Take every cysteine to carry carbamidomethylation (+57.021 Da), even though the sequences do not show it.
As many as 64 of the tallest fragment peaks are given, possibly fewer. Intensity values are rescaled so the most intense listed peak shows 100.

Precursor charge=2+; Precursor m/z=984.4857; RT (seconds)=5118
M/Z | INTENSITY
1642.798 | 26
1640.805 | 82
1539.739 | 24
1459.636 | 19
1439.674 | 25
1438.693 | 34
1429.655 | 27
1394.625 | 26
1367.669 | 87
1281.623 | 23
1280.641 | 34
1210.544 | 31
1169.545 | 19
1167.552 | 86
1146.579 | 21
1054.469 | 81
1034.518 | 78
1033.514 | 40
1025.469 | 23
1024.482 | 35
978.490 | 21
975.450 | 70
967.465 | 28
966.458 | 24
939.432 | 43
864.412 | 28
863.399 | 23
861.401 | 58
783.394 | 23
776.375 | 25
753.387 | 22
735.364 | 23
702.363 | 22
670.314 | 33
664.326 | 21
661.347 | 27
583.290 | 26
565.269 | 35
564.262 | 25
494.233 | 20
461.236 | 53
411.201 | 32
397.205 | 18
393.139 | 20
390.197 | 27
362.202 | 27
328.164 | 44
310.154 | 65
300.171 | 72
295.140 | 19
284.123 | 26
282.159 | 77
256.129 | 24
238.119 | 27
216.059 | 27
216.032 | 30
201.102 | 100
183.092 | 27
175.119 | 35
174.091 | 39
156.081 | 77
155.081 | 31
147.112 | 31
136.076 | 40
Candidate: [Acetyl]-WVTTASLLDYDTVAGADK
Match confidence: 80%
Close rivals: none in contention
Annotation:
immonium Y	136.076
y_1	147.112
a_1	201.102
a_2	300.171
b_2-H2O	310.154
b_2	328.164
y_4	390.197
b_3-H2O	411.201
y_5	461.236
b_5-H2O	583.290
y_7	661.347
b_6-H2O	670.314
y_8	776.375
b_7-H2O	783.394
y_9	939.432
y_10	1054.469
y_11	1167.552
y_12	1280.641
y_13	1367.669
y_14	1438.693
y_15	1539.739
y_16	1640.805

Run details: Derived from Mus musculus. Sample details: strain: C57BL/6; material: jejunum enterocytes. Cleaved with trypsin. MS/MS fragmentation: HCD.